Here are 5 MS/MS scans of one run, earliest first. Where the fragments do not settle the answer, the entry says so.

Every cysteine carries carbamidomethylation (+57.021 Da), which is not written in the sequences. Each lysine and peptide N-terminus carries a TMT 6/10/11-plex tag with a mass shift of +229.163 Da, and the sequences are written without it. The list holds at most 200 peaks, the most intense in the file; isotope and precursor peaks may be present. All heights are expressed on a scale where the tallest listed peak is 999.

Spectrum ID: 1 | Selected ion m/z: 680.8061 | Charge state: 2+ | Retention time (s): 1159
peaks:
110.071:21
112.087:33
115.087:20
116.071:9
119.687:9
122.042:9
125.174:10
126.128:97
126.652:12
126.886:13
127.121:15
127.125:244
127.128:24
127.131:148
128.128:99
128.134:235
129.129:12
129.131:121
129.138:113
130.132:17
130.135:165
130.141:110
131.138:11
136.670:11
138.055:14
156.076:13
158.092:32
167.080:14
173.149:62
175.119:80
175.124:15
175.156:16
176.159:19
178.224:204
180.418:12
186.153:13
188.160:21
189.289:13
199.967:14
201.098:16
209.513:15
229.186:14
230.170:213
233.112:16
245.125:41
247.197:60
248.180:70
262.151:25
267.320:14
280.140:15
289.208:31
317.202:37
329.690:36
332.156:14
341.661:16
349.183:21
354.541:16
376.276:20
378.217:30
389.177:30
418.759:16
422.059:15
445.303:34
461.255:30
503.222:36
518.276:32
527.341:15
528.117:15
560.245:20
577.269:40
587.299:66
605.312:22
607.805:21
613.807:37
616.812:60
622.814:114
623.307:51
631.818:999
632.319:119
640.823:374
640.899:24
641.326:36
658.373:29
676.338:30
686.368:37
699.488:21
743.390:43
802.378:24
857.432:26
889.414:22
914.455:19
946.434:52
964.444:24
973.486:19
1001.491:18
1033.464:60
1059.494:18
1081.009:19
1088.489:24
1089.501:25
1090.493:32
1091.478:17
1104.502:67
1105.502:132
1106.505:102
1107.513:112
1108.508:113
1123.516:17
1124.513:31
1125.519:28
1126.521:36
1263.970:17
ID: SGSGS(+79.97)VGNGSSR
Assignment confidence: 0.99
Modified residues: phosphorylation on S5 | Calculated monoisotopic mass: 1359.5983 Da
Marked peaks:
| m/z | ion |
|---|---|
| 175.119 | y1 |
| 262.151 | y2 |
| 349.183 | y3 |
| 577.269 | y6 |
| 676.338 | y7 |
| 317.202 | b1 |
| 461.255 | b3 |
| 518.276 | b4 |
| 158.092 | y1-NH3 |
| 245.125 | y2-NH3 |
| 332.156 | y3-NH3 |
| 389.177 | y4-NH3 |
| 503.222 | y5-NH3 |
| 560.245 | y6-NH3 |
| 802.378 | y9-H3PO4 |
| 889.414 | y10-H3PO4 |
| 946.434 | y11-H3PO4 |
| 587.299 | b5-H3PO4 |
| 686.368 | b6-H3PO4 |
| 743.390 | b7-H3PO4 |
| 857.432 | b8-H3PO4 |
| 914.455 | b9-H3PO4 |
| 1001.491 | b10-H3PO4 |
| 289.208 | a1 |
| 631.818 | precursor-H3PO4(2+) |
| 112.087 | immonium R-NH3 |
| 230.170 | intact tag |
| 126.128 | reporter ion |
| 127.121 | reporter ion |
| 127.125 | reporter ion |
| 127.128 | reporter ion |
| 127.131 | reporter ion |
| 128.128 | reporter ion |
| 128.134 | reporter ion |
| 129.129 | reporter ion |
| 129.131 | reporter ion |
| 129.138 | reporter ion |
| 130.132 | reporter ion |
| 130.135 | reporter ion |
| 130.141 | reporter ion |
| 131.138 | reporter ion |
| 632.319 | precursor-H3PO4(2+)+i |

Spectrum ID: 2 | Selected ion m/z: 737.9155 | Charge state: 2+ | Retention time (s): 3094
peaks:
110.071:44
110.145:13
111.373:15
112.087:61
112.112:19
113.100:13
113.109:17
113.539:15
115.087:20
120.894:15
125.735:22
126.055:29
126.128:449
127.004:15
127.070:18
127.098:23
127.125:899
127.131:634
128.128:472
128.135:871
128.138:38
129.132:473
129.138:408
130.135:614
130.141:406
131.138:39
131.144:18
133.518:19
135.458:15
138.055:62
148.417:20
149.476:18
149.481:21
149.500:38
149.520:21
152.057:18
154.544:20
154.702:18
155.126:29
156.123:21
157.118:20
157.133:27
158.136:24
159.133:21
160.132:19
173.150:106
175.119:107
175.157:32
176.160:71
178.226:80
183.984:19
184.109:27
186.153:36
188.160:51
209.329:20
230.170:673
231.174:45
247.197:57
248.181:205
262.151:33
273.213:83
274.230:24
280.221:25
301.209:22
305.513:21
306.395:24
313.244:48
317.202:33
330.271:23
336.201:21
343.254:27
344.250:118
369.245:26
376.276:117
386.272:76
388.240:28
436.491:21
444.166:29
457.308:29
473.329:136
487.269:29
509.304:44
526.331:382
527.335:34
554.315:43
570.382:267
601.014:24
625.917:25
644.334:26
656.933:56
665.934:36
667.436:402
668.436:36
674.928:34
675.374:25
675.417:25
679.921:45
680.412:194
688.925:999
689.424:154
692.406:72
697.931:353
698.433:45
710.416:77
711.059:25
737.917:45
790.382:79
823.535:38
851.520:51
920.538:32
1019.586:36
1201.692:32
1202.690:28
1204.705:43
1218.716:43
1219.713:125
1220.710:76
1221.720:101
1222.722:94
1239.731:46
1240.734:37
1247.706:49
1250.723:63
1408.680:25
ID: RAS(+79.97)PSPPPK
Assignment confidence: 0.98
Modified residues: phosphorylation on S3 | Calculated monoisotopic mass: 1473.8111 Da
Marked peaks:
| m/z | ion |
|---|---|
| 376.276 | y1 |
| 473.329 | y2 |
| 570.382 | y3 |
| 667.436 | y4 |
| 851.520 | y6 |
| 386.272 | b1 |
| 457.308 | b2 |
| 920.538 | y7-H3PO4 |
| 526.331 | b3-H3PO4 |
| 710.416 | b5-H3PO4 |
| 790.382 | b5-H2O |
| 688.925 | precursor-H3PO4(2+) |
| 737.917 | precursor(2+) |
| 112.087 | immonium R-NH3 |
| 230.170 | intact tag |
| 126.128 | reporter ion |
| 127.125 | reporter ion |
| 127.131 | reporter ion |
| 128.128 | reporter ion |
| 128.135 | reporter ion |
| 128.138 | reporter ion |
| 129.132 | reporter ion |
| 129.138 | reporter ion |
| 130.135 | reporter ion |
| 130.141 | reporter ion |
| 131.138 | reporter ion |
| 131.144 | reporter ion |
| 231.174 | intact tag+i |
| 527.335 | b3-H3PO4+i |
| 668.436 | y4+i |
| 689.424 | precursor-H3PO4(2+)+i |

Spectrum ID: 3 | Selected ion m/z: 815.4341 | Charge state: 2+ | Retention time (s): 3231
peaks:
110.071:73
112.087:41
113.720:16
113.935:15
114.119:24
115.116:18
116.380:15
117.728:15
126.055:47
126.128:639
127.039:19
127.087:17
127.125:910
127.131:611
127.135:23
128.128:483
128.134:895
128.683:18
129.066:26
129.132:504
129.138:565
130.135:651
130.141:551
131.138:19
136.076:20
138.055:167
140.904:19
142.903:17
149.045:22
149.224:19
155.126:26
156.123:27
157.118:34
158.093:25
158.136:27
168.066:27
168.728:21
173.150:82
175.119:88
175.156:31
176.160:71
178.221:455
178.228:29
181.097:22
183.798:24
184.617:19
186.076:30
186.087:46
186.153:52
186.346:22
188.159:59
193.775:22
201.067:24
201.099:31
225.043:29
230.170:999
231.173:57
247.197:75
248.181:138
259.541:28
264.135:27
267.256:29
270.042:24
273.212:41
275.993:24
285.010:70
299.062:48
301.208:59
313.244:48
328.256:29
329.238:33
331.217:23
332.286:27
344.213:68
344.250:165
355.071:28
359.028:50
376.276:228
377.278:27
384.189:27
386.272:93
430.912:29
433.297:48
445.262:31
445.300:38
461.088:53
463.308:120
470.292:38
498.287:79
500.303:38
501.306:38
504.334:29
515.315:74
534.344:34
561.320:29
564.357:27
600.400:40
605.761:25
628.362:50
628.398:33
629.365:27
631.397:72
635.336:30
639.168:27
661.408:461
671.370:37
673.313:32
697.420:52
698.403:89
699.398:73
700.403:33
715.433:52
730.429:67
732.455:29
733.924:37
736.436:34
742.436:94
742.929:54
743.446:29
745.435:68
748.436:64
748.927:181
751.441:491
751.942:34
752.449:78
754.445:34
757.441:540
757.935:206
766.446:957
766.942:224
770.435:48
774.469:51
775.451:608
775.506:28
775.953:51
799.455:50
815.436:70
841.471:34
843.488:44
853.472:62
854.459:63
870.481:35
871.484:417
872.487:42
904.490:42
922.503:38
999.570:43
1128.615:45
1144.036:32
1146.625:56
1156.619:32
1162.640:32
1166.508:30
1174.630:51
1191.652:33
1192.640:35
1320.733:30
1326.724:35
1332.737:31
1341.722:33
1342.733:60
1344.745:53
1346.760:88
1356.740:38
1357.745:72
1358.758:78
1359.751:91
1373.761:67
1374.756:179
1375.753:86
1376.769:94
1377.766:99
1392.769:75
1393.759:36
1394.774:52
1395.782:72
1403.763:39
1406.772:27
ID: REISSS(+79.97)PTSK
Assignment confidence: 0.50
Lower-ranked matches: REISS(+79.97)SPTSK - 0.45
Too few site-determining ions to place the modification firmly.
Marked peaks (top candidate):
| m/z | ion |
|---|---|
| 376.276 | y1 |
| 463.308 | y2 |
| 564.357 | y3 |
| 661.408 | y4 |
| 386.272 | b1 |
| 515.315 | b2 |
| 628.398 | b3 |
| 715.433 | b4 |
| 445.300 | y2-H2O |
| 730.429 | y5-H3PO4 |
| 904.490 | y7-H3PO4 |
| 1146.625 | y9-H3PO4 |
| 498.287 | b2-NH3 |
| 697.420 | b4-H2O |
| 698.403 | b4-NH3 |
| 871.484 | b6-H3PO4 |
| 1156.619 | b9-H3PO4 |
| 600.400 | a3 |
| 766.446 | precursor-H3PO4(2+) |
| 815.436 | precursor(2+) |
| 112.087 | immonium R-NH3 |
| 230.170 | intact tag |
| 126.128 | reporter ion |
| 127.125 | reporter ion |
| 127.131 | reporter ion |
| 127.135 | reporter ion |
| 128.128 | reporter ion |
| 128.134 | reporter ion |
| 129.132 | reporter ion |
| 129.138 | reporter ion |
| 130.135 | reporter ion |
| 130.141 | reporter ion |
| 131.138 | reporter ion |
| 231.173 | intact tag+i |
| 377.278 | y1+i |
| 766.942 | precursor-H3PO4(2+)+i |
| 872.487 | b6-H3PO4+i |

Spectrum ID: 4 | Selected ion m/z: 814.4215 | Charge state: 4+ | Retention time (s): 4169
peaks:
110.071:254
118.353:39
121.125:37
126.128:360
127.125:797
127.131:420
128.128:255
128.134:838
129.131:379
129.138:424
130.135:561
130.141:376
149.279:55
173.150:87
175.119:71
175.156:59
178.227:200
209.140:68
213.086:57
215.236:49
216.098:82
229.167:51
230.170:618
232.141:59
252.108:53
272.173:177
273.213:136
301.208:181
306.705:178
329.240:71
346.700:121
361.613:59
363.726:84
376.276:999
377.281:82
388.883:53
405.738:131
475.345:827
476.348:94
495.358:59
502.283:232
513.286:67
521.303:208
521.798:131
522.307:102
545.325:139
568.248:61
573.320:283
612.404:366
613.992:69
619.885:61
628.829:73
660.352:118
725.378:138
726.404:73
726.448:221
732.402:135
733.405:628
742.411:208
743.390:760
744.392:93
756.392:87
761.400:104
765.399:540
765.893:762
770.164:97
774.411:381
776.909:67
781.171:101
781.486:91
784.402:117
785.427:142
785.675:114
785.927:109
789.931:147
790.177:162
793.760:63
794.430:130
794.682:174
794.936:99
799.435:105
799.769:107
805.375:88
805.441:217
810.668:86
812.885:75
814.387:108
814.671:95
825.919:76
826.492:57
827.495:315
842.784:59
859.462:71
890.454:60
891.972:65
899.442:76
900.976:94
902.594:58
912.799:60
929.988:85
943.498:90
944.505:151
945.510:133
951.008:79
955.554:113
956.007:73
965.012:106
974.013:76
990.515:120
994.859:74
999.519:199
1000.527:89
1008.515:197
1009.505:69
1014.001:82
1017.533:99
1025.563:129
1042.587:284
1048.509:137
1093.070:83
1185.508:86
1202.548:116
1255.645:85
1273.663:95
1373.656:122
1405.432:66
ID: ASNAST(+79.97)PTKGNTETGASVSQTNHVK
Assignment confidence: 0.55
Lower-ranked matches: ASNASTPT(+79.97)KGNTETGASVSQTNHVK - 0.35; another sequence or form - 0.10
Too few site-determining ions to place the modification firmly.
Marked peaks (top candidate):
| m/z | ion |
|---|---|
| 376.276 | y1 |
| 475.345 | y2 |
| 612.404 | y3 |
| 306.705 | y3(2+) |
| 726.448 | y4 |
| 363.726 | y4(2+) |
| 827.495 | y5 |
| 955.554 | y6 |
| 1042.587 | y7 |
| 521.798 | y7(2+) |
| 805.441 | y19(3+) |
| 301.208 | b1 |
| 502.283 | b3 |
| 573.320 | b4 |
| 660.352 | b5 |
| 784.402 | b11(2+) |
| 899.442 | b13(2+) |
| 1014.001 | b16(2+) |
| 405.738 | y5-NH3(2+) |
| 1025.563 | y7-NH3 |
| 513.286 | y7-NH3(2+) |
| 743.390 | b6-H3PO4 |
| 825.919 | b12-H2O(2+) |
| 900.976 | b14-H3PO4(2+) |
| 965.012 | b16-H3PO4(2+) |
| 1048.509 | b17-H2O(2+) |
| 273.213 | a1 |
| 545.325 | a4 |
| 789.931 | precursor-H3PO4(4+) |
| 216.098 | internal NT |
| 252.108 | internal NH |
| 110.071 | immonium H |
| 230.170 | intact tag |
| 126.128 | reporter ion |
| 127.125 | reporter ion |
| 127.131 | reporter ion |
| 128.128 | reporter ion |
| 128.134 | reporter ion |
| 129.131 | reporter ion |
| 129.138 | reporter ion |
| 130.135 | reporter ion |
| 130.141 | reporter ion |
| 377.281 | y1+i |
| 476.348 | y2+i |
| 744.392 | b6-H3PO4+i |
| 790.177 | precursor-H3PO4(4+)+i |

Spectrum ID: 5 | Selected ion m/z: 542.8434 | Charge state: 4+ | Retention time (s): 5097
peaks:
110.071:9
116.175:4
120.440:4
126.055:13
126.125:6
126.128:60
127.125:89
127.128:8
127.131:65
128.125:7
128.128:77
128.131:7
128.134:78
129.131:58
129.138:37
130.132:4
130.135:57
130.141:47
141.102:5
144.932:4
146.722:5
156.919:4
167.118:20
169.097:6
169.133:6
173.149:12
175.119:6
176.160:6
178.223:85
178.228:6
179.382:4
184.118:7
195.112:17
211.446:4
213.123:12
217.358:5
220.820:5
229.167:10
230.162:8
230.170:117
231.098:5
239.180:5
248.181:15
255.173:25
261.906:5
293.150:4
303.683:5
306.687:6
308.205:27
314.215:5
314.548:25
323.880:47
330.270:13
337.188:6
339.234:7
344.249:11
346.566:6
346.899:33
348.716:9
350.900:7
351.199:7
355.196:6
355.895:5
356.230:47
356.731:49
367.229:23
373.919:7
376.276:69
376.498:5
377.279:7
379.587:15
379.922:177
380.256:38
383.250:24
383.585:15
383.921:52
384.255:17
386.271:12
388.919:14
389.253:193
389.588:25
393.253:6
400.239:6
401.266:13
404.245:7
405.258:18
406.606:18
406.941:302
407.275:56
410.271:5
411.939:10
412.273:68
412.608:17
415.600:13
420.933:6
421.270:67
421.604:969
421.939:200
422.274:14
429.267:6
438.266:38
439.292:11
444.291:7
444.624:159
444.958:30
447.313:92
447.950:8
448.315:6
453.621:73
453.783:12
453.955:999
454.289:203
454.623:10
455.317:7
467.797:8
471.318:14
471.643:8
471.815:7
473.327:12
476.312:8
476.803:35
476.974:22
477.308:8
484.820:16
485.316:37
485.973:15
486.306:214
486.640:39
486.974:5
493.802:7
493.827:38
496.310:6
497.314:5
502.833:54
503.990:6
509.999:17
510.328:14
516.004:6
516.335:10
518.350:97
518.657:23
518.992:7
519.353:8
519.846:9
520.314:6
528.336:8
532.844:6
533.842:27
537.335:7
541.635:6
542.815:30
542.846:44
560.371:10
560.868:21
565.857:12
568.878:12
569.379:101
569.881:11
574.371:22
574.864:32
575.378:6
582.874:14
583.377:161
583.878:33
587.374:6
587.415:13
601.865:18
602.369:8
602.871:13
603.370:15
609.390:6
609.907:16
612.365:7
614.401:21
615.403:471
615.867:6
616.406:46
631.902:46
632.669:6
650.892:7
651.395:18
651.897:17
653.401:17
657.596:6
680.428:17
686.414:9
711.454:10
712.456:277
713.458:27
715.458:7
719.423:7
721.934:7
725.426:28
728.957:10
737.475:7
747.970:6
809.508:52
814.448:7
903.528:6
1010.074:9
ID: RPEKPVPPPPPAAK
Assignment confidence: 0.99
Modified residues: only the fixed ones | Calculated monoisotopic mass: 2167.3450 Da
Marked peaks:
| m/z | ion |
|---|---|
| 376.276 | y1 |
| 447.313 | y2 |
| 518.350 | y3 |
| 615.403 | y4 |
| 308.205 | y4(2+) |
| 712.456 | y5 |
| 356.731 | y5(2+) |
| 809.508 | y6 |
| 405.258 | y6(2+) |
| 453.783 | y7(2+) |
| 386.271 | b1 |
| 612.365 | b3 |
| 306.687 | b3(2+) |
| 485.316 | b4(2+) |
| 323.880 | b4(3+) |
| 533.842 | b5(2+) |
| 356.230 | b5(3+) |
| 583.377 | b6(2+) |
| 389.253 | b6(3+) |
| 631.902 | b7(2+) |
| 421.604 | b7(3+) |
| 680.428 | b8(2+) |
| 453.955 | b8(3+) |
| 728.957 | b9(2+) |
| 486.306 | b9(3+) |
| 518.657 | b10(3+) |
| 493.802 | y8-NH3(2+) |
| 476.312 | b4-H2O(2+) |
| 476.803 | b4-NH3(2+) |
| 574.371 | b6-H2O(2+) |
| 574.864 | b6-NH3(2+) |
| 542.846 | precursor(4+) |
| 141.102 | internal PA-CO |
| 167.118 | internal PP-CO |
| 169.097 | internal PA |
| 195.112 | internal PP |
| 337.188 | internal PPAA |
| 455.317 | internal KP |
| 230.170 | intact tag |
| 126.125 | reporter ion |
| 126.128 | reporter ion |
| 127.125 | reporter ion |
| 127.128 | reporter ion |
| 127.131 | reporter ion |
| 128.125 | reporter ion |
| 128.128 | reporter ion |
| 128.131 | reporter ion |
| 128.134 | reporter ion |
| 129.131 | reporter ion |
| 129.138 | reporter ion |
| 130.132 | reporter ion |
| 130.135 | reporter ion |
| 130.141 | reporter ion |
| 377.279 | y1+i |
| 389.588 | b6(3+)+i |
| 421.939 | b7(3+)+i |
| 422.274 | b7(3+)+2i |
| 448.315 | y2+i |
| 454.289 | b8(3+)+i |
| 454.623 | b8(3+)+2i |
| 477.308 | b4-NH3(2+)+i |
| 486.640 | b9(3+)+i |
| 486.974 | b9(3+)+2i |
| 518.992 | b10(3+)+i |
| 519.353 | y3+i |
| 583.878 | b6(2+)+i |
| 616.406 | y4+i |
| 713.458 | y5+i |

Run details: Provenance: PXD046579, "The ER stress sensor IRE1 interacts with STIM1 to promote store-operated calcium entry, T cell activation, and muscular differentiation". The material is from Mus musculus. Phosphoproteomic comparison of IRE1 knockout mouse embryonic fibroblasts with knockout cells re-expressing HA-tagged IRE1, grown in 25 mM glucose medium. Biological replicates of both genotypes were TMT-labelled, pooled and analysed in a single multiplexed run after phosphopeptide enrichment. Lysis, trypsin digestion, TMT labelling, pooling, Fe-NTA phosphopeptide enrichment; nanoLC C18 180 min gradient on Orbitrap Fusion Lumos, DDA with HCD MS2 in Orbitrap. Peptides were generated by digestion with trypsin. Setup: Orbitrap Fusion Lumos, HCD.